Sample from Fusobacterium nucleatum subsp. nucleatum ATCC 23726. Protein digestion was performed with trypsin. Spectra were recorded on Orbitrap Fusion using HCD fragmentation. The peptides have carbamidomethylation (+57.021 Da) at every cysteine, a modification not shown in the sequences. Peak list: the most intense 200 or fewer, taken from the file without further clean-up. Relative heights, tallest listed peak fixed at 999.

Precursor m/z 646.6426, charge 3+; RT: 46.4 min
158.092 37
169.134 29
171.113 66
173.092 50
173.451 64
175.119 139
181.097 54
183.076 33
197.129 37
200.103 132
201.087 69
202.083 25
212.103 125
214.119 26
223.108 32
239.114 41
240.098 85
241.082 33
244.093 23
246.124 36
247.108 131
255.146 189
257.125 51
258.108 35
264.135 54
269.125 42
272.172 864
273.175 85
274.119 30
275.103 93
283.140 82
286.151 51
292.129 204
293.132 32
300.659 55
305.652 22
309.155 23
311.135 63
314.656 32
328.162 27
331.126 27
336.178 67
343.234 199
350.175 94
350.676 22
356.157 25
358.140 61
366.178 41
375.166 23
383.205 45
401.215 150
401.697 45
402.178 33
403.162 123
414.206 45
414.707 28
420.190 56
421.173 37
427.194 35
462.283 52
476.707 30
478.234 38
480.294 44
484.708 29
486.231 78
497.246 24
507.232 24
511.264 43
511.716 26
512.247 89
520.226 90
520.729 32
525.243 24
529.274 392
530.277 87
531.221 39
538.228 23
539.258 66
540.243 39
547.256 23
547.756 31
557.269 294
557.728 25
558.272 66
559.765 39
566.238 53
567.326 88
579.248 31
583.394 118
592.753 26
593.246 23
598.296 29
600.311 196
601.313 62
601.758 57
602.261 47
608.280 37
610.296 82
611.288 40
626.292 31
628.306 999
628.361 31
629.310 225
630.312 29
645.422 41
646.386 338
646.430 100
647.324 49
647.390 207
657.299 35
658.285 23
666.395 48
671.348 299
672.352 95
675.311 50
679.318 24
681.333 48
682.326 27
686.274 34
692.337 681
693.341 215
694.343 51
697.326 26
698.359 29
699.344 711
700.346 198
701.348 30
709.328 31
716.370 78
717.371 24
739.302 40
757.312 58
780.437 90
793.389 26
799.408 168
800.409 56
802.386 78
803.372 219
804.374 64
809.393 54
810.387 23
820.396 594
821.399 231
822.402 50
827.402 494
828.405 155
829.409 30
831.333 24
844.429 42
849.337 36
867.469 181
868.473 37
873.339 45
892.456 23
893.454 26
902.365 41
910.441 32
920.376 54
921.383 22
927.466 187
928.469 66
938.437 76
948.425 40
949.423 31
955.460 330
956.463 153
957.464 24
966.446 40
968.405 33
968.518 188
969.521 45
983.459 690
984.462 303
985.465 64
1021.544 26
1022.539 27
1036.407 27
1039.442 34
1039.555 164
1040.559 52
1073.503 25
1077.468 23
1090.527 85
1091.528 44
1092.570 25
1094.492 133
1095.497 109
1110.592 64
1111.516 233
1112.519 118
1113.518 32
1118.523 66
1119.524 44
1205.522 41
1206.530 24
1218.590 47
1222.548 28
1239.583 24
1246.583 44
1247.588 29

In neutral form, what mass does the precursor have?
The value is 1936.906 Da, the product of (m/z − 1.00728) and 3.

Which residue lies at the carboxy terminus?
R = arginine.

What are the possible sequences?
EREAAAAQQYQYQEPR
Confidence: 99%
Other contenders: nothing close

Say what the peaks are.
158.09	y1-NH3
173.09	int. EA-CO
175.12	y1
183.08	int. EA-H2O
200.10	int. AQ
201.09	int. EA
214.12	int. AAA
240.10	int. QE-H2O
255.15	y2-NH3
257.13	int. QQ
258.11	int. QE
264.14	int. QY-CO
269.13	b2-NH3
272.17	y2
273.18	y2 13C
286.15	b2
292.13	int. QY
293.13	int. QY 13C
305.65	b6-H2O^2
314.66	b6^2
328.16	int. AQQ
350.18	b7^2
350.68	b7^2 13C
383.21	y3-H2O
401.22	y3
401.70	y6-H2O^2
403.16	int. YQE-H2O
414.21	b8^2
414.71	b8^2 13C
420.19	int. QQY
421.17	int. YQE
478.23	b9^2
486.23	b4
511.26	y4-H2O
512.25	y4-NH3
529.27	y4
530.28	y4 13C
539.26	b5-H2O
540.24	b5-NH3
547.26	y8-H2O^2
547.76	y8-H2O^2 13C
557.27	b5
558.27	b5 13C
559.77	b10^2
600.31	a6
601.31	a6 13C
610.30	b6-H2O
628.31	b6
629.31	b6 13C
630.31	b6 13C2
671.35	a7
672.35	a7 13C
675.31	y5-NH3
681.33	b7-H2O
692.34	y5
693.34	y5 13C
694.34	y5 13C2
699.34	b7
700.35	b7 13C
701.35	b7 13C2
799.41	a8
800.41	a8 13C
802.39	y6-H2O
803.37	y6-NH3
804.37	y6-NH3 13C
809.39	b8-H2O
820.40	y6
821.40	y6 13C
822.40	y6 13C2
827.40	b8
828.41	b8 13C
829.41	b8 13C2
927.47	a9
928.47	a9 13C
938.44	b9-NH3
955.46	b9
956.46	b9 13C
957.46	b9 13C2
983.46	y7
984.46	y7 13C
985.47	y7 13C2
1090.53	a10
1091.53	a10 13C
1094.49	y8-NH3
1095.50	y8-NH3 13C
1111.52	y8
1112.52	y8 13C
1113.52	y8 13C2
1118.52	b10
1119.52	b10 13C
1218.59	a11
1222.55	y9-NH3
1239.58	y9
1246.58	b11
1247.59	b11 13C

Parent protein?
Uncharacterized protein (HMPREF0397_0082, D5RA47), residues 52 to 67.

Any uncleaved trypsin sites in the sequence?
The enzyme failed to cut after R2, giving a count of 1.

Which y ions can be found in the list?
y1, y2, y3, y4, y5, y6, y7, y8 and y9.

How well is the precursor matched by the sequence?
The calculated m/z equals 646.6415; accordingly, the error equals +1.7 ppm.